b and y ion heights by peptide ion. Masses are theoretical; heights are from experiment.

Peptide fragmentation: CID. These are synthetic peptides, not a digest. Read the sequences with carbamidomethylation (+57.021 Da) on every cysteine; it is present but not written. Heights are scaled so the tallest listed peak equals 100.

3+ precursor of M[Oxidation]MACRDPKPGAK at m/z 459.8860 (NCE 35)
147.113 1 y1
218.150 1 y2
275.171 1 y3
279.083 2 b2
299.190 100 y6^2
333.630 1 b5^2
356.703 1 y7^2
372.224 25 y4
391.143 15 b6^2
439.669 6 b7^2
500.319 2 y5
503.717 2 b8^2
510.151 2 b4
514.769 1 y9^2
550.287 5 y10^2
552.243 1 b9^2
580.754 1 b10^2
597.372 10 y6
615.808 1 y11^2
616.273 7 b11^2
712.399 1 y7
781.279 65 b6
878.332 1 b7
1006.427 1 b8

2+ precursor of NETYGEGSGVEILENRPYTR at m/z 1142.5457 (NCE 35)
345.140 1 b3
536.283 36 y4
565.225 1 b5
645.844 2 y10^2
692.384 3 y5
694.268 3 b6
695.378 3 y11^2
723.889 7 y12^2
751.289 2 b7
767.405 8 y13^2
795.915 100 y14^2
806.427 48 y6
838.321 1 b8
860.437 7 y15^2
874.908 3 b16^2
888.947 6 y16^2
895.343 2 b9
923.434 1 b17^2
935.469 3 y7
970.479 6 y17^2
994.411 3 b10
1004.966 2 b18^2
1048.553 8 y8
1055.490 3 b19^2
1085.524 6 y19^2
1123.454 6 b11
1161.637 17 y9
1236.538 3 b12
1290.680 3 y10
1349.622 2 b13
1389.749 1 y11
1446.770 4 y12
1478.665 7 b14
1590.823 5 y14
1592.708 1 b15
1719.866 1 y15
1748.809 17 b16
1776.887 1 y16
1845.861 1 b17

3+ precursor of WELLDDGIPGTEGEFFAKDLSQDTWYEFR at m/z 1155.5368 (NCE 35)
322.187 1 y2
400.690 1 y5^2
429.213 2 b3
451.214 1 y6^2
451.230 1 y3
508.727 1 y7^2
542.297 1 b4
614.293 1 y4
616.273 1 y9^2
657.324 1 b5
672.815 1 y10^2
730.328 1 y11^2
772.351 1 b6
794.376 1 y12^2
800.373 1 y5
829.373 3 b7
901.420 3 y6
903.428 2 y14^2
942.457 8 b8
976.963 1 y15^2
1016.447 2 y7
1039.510 1 b9
1041.484 1 y16^2
1060.994 1 b19^2
1069.995 2 y17^2
1096.531 1 b10
1134.516 2 y18^2
1144.506 1 y8
1185.040 1 y19^2
1197.579 1 b11
1213.550 2 y20^2
1225.082 1 b22^2
1231.538 3 y9
1262.077 100 y21^2
1326.621 1 b12
1333.119 1 b24^2
1344.622 2 y10
1383.643 1 b13
1404.643 9 y24^2
1426.158 1 b25^2
1459.649 2 y11
1462.156 14 y25^2
1507.690 1 b26^2
1512.685 1 b14
1572.211 1 b27^2
1575.241 8 y27^2
1587.744 1 y12
1658.781 1 y13
1659.754 1 b15
1805.849 1 y14
1806.822 1 b16
1877.859 1 b17
1952.918 1 y15

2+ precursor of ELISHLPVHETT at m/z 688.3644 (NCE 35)
221.113 1 y2
243.134 5 b2
342.172 1 y6^2
347.200 1 b6^2
350.156 4 y3
356.218 3 b3
443.250 2 b4
445.261 1 b8^2
467.243 4 y8^2
487.215 33 y4
510.759 10 y9^2
513.790 23 b9^2
567.301 16 y10^2
578.311 100 b10^2
580.309 23 b5
586.283 2 y5
623.843 6 y11^2
628.835 96 b11^2
683.336 1 y6
693.393 19 b6
790.446 2 b7
796.420 24 y7
889.514 34 b8
933.479 15 y8
1020.511 25 y9
1026.573 26 b9
1133.595 5 y10
1155.616 6 b10
1246.679 1 y11

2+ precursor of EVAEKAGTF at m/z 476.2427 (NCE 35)
166.086 27 y1
229.118 12 b2
262.147 1 y5^2
267.134 6 y2
279.150 1 b5^2
300.155 2 b3
324.155 11 y3
326.669 1 y6^2
343.179 1 b7^2
362.187 85 y7^2
393.703 1 b8^2
395.193 19 y4
429.198 2 b4
523.287 100 y5
557.293 1 b5
628.330 1 b6
652.330 34 y6
685.352 1 b7
723.367 47 y7
786.399 3 b8
822.436 1 y8